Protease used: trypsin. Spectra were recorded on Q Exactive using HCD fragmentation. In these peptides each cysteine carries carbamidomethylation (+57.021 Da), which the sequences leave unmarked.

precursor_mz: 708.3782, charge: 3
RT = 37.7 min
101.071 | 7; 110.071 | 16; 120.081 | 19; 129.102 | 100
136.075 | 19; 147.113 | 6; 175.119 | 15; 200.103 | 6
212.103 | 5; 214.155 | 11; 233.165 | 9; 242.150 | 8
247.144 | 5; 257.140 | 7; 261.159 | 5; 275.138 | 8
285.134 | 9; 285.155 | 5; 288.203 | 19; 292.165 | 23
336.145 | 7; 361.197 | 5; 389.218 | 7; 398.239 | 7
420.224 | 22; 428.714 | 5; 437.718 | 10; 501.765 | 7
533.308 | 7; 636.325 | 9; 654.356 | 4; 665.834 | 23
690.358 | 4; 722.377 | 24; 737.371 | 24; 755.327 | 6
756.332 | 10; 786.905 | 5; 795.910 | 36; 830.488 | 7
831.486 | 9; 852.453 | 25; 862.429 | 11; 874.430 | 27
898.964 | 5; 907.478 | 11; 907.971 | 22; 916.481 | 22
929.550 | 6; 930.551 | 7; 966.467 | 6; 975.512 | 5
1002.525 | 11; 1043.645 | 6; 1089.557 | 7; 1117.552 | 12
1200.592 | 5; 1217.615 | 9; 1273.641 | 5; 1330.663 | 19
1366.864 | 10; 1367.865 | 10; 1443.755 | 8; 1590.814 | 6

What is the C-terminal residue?
That is arginine (R).

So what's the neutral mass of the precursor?
2122.113 Da, found by subtracting 1.00728 from the m/z and multiplying the difference by 3.

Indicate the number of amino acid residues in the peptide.
It has 17 residues.

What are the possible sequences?
YKQIFLGGVDKHTQFWR
Chance of being right: 0.99

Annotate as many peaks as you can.
175.119 = y1; 361.197 = y2; 636.325 = y4; 737.371 = y5; 874.430 = y6; 437.718 = y6 2+; 1002.525 = y7; 501.765 = y7 2+; 1117.552 = y8; 1273.641 = y10; 1330.663 = y11; 665.834 = y11 2+; 1443.755 = y12; 722.377 = y12 2+; 1590.814 = y13; 795.910 = y13 2+; 852.453 = y14 2+; 916.481 = y15 2+; 292.165 = b2; 420.224 = b3; 533.308 = b4; 428.714 = y6-H2O 2+; 786.905 = y13-H2O 2+; 907.478 = y15-H2O 2+; 907.971 = y15-NH3 2+; 275.138 = b2-NH3; 214.155 = internal-QI-CO; 233.165 = internal-IF-CO; 242.150 = internal-QI; 261.159 = internal-IF; 389.218 = internal-QIF; 101.071 = imm. Q; 110.071 = imm. H; 120.081 = imm. F; 136.075 = imm. Y
Probable second peptide in the scan: AQQNLSWEEIAK [z=2] - 147.113 = y1; 200.103 = b2; 862.429 = y7; 975.512 = y8; 1089.557 = y9; 1217.615 = y10